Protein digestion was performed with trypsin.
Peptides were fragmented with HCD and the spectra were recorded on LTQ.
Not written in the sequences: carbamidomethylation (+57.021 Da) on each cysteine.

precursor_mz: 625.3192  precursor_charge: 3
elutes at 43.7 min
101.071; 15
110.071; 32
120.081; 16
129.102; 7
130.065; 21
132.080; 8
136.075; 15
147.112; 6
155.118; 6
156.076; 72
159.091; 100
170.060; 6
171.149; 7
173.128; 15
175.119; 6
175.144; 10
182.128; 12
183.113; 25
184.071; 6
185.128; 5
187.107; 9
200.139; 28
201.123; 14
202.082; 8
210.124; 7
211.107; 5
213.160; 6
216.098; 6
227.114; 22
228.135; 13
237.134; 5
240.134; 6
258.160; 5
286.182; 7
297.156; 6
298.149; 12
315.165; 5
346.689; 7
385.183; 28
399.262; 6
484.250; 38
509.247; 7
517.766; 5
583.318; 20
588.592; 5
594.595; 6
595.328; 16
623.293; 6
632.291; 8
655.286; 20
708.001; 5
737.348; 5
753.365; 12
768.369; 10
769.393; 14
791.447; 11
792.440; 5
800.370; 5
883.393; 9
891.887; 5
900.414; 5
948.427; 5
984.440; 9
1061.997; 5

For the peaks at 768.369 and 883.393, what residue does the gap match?
The gap is 115.024, which matches aspartate (D), residue mass 115.027.

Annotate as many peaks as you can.
110.071 [imm H], 655.286 [y5], 595.328 [b6], 136.075 [imm Y], 791.447 [b8], 768.369 [y6], 984.440 [y8], 883.393 [y7], 346.689 [b7++], 175.119 [y1], 237.134 [b2]

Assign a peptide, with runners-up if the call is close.
VHTSVAPVVTDLGEMYR
Match confidence: 99%

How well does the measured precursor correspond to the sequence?
m/z (calc) = 625.3207; error = -2.5 ppm.

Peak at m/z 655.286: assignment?
The identity of the m/z 655.286 peak is y5: the last 5 residues (GEMYR), charge 1+.

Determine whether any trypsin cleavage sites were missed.
No missed cleavages.